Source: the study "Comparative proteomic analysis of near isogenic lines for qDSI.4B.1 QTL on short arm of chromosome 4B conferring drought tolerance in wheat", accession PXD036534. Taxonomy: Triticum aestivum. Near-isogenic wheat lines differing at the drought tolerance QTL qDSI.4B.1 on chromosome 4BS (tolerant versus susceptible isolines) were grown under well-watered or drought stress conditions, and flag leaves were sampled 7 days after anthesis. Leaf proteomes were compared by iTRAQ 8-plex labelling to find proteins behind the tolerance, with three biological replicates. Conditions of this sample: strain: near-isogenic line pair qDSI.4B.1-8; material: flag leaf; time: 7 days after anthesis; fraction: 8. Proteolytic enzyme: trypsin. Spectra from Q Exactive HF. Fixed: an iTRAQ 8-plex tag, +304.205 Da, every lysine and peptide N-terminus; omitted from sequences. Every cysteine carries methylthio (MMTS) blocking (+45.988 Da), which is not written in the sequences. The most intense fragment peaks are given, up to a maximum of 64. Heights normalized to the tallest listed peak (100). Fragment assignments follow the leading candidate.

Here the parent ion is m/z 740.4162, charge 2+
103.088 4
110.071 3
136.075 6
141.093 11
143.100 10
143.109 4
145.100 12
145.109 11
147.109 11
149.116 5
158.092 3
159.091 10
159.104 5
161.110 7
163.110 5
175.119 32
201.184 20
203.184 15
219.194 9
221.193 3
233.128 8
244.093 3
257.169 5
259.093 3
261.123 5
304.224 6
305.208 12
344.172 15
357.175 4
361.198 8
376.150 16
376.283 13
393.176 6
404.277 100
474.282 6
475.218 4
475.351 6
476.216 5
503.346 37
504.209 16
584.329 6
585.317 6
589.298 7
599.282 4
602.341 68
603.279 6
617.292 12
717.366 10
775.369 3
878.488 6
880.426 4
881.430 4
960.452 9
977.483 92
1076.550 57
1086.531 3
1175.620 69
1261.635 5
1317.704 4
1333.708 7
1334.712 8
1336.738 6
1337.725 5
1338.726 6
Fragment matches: 175.119 y1 | 361.198 y2 | 474.282 y3 | 602.341 y4 | 717.366 y5 | 880.426 y6 | 977.483 y7 | 1076.550 y8 | 404.277 b1 | 503.346 b2 | 878.488 b5 | 158.092 y1-NH3 | 344.172 y2-NH3 | 584.329 y4-H2O | 585.317 y4-NH3 | 960.452 y7-NH3 | 376.283 a1 | 475.351 a2 | 233.128 int(PY-CO) | 244.093 int(DQ) | 261.123 int(PY) | 357.175 int(DQL) | 376.150 int(PYD) | 475.218 int(VPYD) | 504.209 int(PYDQ) | 617.292 int(PYDQL) | 136.075 imm Y | 159.091 imm W
Assignment: VVPYDQLWR, 99%
PTMs: only the fixed ones | Formula: C63[13C]7H106N17[15N]O17 | Calculated monoisotopic mass: 1478.8189 Da | Precursor mass error: -0.7 ppm | Explained intensity: 65% | Measured neutral mass: 1478.818 Da | Stretches of unproven order: none